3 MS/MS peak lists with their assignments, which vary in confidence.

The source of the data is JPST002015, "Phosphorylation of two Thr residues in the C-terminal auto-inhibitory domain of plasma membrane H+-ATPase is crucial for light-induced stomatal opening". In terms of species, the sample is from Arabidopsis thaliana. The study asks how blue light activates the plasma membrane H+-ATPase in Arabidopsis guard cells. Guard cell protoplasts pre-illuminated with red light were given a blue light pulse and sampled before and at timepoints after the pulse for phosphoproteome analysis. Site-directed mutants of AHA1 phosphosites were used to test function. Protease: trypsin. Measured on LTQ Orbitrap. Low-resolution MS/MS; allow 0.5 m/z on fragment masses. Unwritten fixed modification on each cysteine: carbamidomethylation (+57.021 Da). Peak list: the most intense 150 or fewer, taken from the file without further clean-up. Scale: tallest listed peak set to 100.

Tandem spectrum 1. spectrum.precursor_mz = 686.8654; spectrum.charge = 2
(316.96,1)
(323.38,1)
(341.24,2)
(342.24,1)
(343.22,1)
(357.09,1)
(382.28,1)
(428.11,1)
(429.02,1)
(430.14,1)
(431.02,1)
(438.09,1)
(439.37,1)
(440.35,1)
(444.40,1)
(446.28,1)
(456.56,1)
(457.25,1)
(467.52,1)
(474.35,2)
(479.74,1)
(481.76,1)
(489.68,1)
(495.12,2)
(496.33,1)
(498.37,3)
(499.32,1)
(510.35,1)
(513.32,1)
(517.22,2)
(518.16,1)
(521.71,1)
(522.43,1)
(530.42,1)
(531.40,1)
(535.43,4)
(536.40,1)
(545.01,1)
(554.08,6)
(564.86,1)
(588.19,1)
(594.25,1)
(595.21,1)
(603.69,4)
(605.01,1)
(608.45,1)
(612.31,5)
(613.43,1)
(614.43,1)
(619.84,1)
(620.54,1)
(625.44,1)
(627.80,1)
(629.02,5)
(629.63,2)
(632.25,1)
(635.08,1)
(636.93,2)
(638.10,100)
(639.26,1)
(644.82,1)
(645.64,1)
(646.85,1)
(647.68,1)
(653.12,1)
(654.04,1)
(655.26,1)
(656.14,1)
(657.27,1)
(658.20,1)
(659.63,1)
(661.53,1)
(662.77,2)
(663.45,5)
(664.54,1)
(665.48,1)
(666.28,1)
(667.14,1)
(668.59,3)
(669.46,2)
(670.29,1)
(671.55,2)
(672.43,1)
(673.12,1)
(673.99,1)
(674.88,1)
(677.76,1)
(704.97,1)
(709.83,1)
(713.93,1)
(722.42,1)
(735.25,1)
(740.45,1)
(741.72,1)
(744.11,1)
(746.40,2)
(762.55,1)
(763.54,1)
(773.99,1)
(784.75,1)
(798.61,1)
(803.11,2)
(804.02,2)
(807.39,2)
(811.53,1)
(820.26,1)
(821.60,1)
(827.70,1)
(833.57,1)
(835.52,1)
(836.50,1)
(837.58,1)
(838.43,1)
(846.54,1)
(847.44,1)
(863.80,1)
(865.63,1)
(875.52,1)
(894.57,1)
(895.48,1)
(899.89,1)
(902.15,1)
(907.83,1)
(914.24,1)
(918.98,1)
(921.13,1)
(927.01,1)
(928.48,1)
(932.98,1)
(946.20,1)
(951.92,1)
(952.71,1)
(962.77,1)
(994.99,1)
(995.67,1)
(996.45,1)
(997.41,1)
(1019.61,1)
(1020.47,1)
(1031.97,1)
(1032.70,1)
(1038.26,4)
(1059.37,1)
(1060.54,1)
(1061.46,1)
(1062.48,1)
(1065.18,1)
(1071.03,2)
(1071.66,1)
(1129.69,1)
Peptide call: S[+79.9663]VSGSLVKPPPPK
Match probability: 0.75
Next best: SVSGS[+79.9663]LVKPPPPK, 0.15; SVS[+79.9663]GSLVKPPPPK, 0.10
Same sequence; the site is what is uncertain.
Matched peaks (best match): b5 at 498.37 | b5 isotope at 499.32 | y5 at 535.43 | y5 isotope at 536.40 | y11++ at 554.08 | y12++ at 603.69 | b7-H3PO4 at 612.31 | b7-H3PO4 isotope at 613.43 | parent-H3PO4++ at 638.10 | y6 at 663.45 | y6 isotope at 664.54

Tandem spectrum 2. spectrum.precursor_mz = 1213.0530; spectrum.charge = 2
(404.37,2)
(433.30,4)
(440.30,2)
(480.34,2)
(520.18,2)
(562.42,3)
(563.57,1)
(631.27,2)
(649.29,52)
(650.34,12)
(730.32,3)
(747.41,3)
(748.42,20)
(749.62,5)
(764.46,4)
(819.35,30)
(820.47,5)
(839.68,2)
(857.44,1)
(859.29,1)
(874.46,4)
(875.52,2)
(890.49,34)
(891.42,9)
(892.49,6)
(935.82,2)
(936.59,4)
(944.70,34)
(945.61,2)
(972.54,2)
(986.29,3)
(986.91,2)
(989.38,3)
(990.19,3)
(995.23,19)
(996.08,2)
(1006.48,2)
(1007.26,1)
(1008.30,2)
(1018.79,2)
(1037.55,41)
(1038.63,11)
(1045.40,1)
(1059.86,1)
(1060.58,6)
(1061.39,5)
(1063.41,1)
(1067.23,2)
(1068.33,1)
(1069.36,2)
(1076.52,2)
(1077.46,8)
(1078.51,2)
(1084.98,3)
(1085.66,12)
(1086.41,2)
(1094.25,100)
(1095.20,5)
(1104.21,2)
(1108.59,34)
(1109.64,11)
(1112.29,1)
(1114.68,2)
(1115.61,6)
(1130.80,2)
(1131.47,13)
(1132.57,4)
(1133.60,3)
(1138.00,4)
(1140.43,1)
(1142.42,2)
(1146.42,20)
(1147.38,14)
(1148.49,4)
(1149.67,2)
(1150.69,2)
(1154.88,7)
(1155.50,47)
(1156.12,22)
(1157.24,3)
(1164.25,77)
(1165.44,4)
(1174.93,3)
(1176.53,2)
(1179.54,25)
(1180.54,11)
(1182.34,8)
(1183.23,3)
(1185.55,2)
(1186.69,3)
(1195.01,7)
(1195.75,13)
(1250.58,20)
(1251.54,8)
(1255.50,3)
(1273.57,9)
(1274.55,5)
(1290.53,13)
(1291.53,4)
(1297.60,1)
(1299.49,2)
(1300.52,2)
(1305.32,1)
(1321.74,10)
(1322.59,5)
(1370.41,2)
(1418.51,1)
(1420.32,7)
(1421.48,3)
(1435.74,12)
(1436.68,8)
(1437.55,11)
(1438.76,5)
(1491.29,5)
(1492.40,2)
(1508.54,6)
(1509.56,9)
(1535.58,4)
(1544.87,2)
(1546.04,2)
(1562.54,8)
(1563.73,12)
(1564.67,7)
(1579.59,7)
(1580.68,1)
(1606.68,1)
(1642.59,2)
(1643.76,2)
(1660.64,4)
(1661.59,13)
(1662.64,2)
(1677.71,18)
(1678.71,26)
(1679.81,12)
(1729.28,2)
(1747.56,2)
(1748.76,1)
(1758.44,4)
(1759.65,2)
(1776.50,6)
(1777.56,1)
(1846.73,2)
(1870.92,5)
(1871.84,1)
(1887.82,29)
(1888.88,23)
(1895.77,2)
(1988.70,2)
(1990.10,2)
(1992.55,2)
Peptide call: S[+79.9663]APTTPINQNAAAAFAAVSEEER
Match probability: 0.80
Next best: SAPTT[+79.9663]PINQNAAAAFAAVSEEER, 0.10; SAPT[+79.9663]TPINQNAAAAFAAVSEEER, 0.05
Same sequence; the site is what is uncertain.
Matched peaks (best match): y3 at 433.30 | b5-H3PO4 at 440.30 | b5-H2O at 520.18 | y4 at 562.42 | y5-H2O at 631.27 | y5 at 649.29 | y6 or b7 at 748.42 | b8-H3PO4 at 764.46 | y7 at 819.35 | y7 isotope at 820.47 | y8 at 890.49 | y8 isotope at 891.42 | b9-H3PO4 at 892.49 | y18++ at 944.70 | b9-H2O at 972.54 | y19++ at 995.23 | b10-H3PO4 at 1006.48 | y9 at 1037.55 | y9 isotope at 1038.63 | b11-H3PO4 at 1077.46 | b11-H3PO4 isotope at 1078.51 | y21++ at 1094.25 | y10 at 1108.59 | y10 isotope at 1109.64 | parent-H3PO4++ at 1164.25 | y11 at 1179.54 | y11 isotope at 1180.54 | y12 at 1250.58 | y12 isotope at 1251.54 | b14-H3PO4 at 1290.53 | b14-H3PO4 isotope at 1291.53 | y13 at 1321.74 | y13 isotope at 1322.59 | y14 at 1435.74 | y14 isotope at 1436.68 | b15-H3PO4 at 1437.55 | b15 at 1535.58 | y15 at 1563.73 | y15 isotope at 1564.67 | b17-H3PO4 at 1579.59 | b17-H3PO4 isotope at 1580.68 | y16 or b17 at 1677.71 | b18-H3PO4 at 1678.71 | b18-H3PO4 isotope at 1679.81 | y18-NH3 at 1870.92 | y18-NH3 isotope at 1871.84 | y18 at 1887.82 | y18 isotope at 1888.88

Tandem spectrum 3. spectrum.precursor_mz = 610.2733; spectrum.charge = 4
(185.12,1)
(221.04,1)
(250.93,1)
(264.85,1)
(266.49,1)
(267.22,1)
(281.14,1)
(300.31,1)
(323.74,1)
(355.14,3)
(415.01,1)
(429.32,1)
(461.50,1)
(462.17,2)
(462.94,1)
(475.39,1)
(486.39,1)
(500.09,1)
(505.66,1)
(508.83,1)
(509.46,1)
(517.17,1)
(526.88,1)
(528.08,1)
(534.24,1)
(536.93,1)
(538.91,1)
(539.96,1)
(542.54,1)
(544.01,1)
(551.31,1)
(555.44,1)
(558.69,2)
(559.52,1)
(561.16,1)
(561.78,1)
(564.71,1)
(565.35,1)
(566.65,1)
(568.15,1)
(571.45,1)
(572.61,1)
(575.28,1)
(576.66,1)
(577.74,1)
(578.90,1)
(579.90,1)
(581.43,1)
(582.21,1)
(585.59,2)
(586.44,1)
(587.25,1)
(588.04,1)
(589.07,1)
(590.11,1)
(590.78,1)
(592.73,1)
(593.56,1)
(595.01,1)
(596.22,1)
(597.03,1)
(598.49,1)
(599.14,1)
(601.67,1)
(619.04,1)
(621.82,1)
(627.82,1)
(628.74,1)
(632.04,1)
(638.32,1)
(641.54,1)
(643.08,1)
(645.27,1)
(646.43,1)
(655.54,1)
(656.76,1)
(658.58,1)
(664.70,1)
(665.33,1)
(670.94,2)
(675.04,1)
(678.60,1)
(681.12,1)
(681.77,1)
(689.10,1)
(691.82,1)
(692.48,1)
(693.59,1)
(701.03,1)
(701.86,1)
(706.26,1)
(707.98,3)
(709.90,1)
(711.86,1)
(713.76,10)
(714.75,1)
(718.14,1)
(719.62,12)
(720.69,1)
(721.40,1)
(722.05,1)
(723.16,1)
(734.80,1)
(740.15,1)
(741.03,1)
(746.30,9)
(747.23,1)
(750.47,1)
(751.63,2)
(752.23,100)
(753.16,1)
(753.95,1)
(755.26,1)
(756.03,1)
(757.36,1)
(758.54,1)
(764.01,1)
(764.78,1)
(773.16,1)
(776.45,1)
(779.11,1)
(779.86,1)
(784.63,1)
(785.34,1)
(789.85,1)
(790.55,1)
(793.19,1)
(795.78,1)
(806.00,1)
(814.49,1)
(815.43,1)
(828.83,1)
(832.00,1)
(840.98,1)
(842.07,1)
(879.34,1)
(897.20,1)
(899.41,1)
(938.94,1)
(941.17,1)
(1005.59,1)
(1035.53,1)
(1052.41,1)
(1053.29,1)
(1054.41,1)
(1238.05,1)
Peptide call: AIDEES[+79.9663]LHTSSGDNEKPAVSSGK
Match probability: 0.20
Next best: AIDEESLHTS[+79.9663]SGDNEKPAVSSGK, 0.15; AIDEESLHTSSGDNEKPAVS[+79.9663]SGK, 0.15; AIDEESLHTSS[+79.9663]GDNEKPAVSSGK, 0.15
Same sequence; the site is what is uncertain.
Matched peaks (best match): y19+++ at 670.94 | y20+++ at 713.76 | b14-H3PO4++ or y21-H3PO4+++ at 719.62 | y21+++ at 752.23